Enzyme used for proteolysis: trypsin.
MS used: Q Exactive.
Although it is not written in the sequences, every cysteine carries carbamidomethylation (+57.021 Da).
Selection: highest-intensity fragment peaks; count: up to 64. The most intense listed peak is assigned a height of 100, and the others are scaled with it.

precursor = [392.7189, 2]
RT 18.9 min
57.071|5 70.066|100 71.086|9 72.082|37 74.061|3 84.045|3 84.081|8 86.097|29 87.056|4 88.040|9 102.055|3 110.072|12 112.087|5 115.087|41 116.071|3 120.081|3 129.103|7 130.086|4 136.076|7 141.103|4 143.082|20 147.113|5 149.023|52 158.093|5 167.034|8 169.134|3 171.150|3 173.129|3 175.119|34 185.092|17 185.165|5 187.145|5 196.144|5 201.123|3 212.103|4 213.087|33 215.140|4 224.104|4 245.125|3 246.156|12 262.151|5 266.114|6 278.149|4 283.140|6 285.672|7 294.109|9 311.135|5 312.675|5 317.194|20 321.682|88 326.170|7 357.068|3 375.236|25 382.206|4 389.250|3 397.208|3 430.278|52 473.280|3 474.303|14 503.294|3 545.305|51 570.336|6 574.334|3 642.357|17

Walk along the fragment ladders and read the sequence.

With m/z 392.7189 and charge 2+, the precursor has a neutral mass of 783.423 Da.

Start at 19.018 (water plus a proton) and follow the y series from the C-terminus:
y1 175.119: +156.101 = R
y2 246.156: +71.037 = A
y3 317.194: +71.038 = A
y4 430.278: +113.084 = L/I
y5 545.305: +115.027 = D
y6 642.357: +97.052 = P
From the last y ion to the whole peptide (MH+): 142.07 = possibly A + A

What the steps support is <142.07>PDLAAR; they leave the rest open. L is written for L/I.

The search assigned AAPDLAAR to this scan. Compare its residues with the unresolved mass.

- AA: calculated 142.074, observed 142.07
Whole peptide: calculated 783.424 Da, measured 783.423.

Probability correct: 0.99
What each peak is: 175.119 y1; 246.156 y2; 317.194 y3; 430.278 y4; 545.305 y5; 642.357 y6; 321.682 y6 2+; 143.082 b2; 158.093 y1-NH3; 312.675 y6-H2O 2+; 115.087 a2; 185.092 internal PD-CO; 213.087 internal PD; 326.170 internal PDL; 397.208 internal APDL; 70.066 imm(P); 86.097 imm(L/I); 88.040 imm(D); 112.087 imm(R-NH3)